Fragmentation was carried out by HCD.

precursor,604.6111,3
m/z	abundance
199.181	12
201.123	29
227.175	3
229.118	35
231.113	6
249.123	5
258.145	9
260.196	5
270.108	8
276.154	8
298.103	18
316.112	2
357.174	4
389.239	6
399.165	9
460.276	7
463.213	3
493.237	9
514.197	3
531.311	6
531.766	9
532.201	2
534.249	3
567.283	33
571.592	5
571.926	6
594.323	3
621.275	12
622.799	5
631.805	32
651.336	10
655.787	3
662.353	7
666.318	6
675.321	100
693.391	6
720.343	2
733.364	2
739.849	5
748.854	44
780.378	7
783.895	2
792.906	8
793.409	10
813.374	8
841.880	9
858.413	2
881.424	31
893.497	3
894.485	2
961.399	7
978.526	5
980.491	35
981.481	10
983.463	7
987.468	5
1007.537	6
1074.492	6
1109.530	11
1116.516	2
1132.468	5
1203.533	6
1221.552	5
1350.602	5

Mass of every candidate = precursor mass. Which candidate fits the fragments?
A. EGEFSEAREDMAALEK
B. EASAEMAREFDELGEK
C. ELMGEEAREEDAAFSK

A, which is EGEFSEAREDMAALEK.

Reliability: firm, 99%
What each peak is: y2-H2O 258.15 | y2 276.15 | b3-H2O 298.10 | b3 316.11 | y3 389.24 | y4 460.28 | y5 531.31 | y9^2 531.77 | b5-H2O 532.20 | y10^2 567.28 | y11-H2O^2 622.80 | y11^2 631.81 | y6 662.35 | y12-H2O^2 666.32 | y12^2 675.32 | y13-H2O^2 739.85 | y13^2 748.85 | y14^2 813.37 | y15^2 841.88